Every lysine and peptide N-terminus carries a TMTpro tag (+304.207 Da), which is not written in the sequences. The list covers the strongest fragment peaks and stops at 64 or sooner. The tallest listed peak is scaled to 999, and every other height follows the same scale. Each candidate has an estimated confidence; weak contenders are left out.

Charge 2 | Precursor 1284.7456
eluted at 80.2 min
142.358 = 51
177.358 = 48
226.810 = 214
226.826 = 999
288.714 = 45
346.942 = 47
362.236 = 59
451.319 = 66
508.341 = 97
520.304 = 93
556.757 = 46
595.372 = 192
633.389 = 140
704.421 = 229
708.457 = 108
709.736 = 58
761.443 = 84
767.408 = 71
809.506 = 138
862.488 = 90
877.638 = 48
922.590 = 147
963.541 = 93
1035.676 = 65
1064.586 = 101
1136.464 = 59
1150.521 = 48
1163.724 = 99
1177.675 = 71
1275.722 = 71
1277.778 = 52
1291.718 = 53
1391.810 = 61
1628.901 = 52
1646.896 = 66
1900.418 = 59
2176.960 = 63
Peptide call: GGTLAGTTTLNNGAILTLSGK
Est. probability: 99%
Other possibilities: none
PTMs: only the fixed ones | Molecular formula: C99[13C]14H196N26[15N]4O36 | Error: -0.5 ppm | Explained intensity: 55% | Bonds covered: 18 of 20 | Measured neutral mass: 2567.477 Da | Residues the ladder does not order: G2-T3, G13-A14
Peak labels: 704.421 -> b5, 595.372 -> y3, 922.590 -> y6, 633.389 -> b4, 809.506 -> y5, 708.457 -> y4, 1064.586 -> b9, 1163.724 -> y9, 508.341 -> y2, 520.304 -> b3, 963.541 -> b8, 862.488 -> b7, 761.443 -> b6, 1275.722 -> p-18(2+), 1177.675 -> b10, 1646.896 -> b15, 451.319 -> y1, 1035.676 -> y7, 1391.810 -> y11, 362.236 -> b1, 1291.718 -> b11, 1277.778 -> y10, 1628.901 -> b15-18

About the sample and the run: Digestion: trypsin. Source instrument: Orbitrap Fusion Lumos.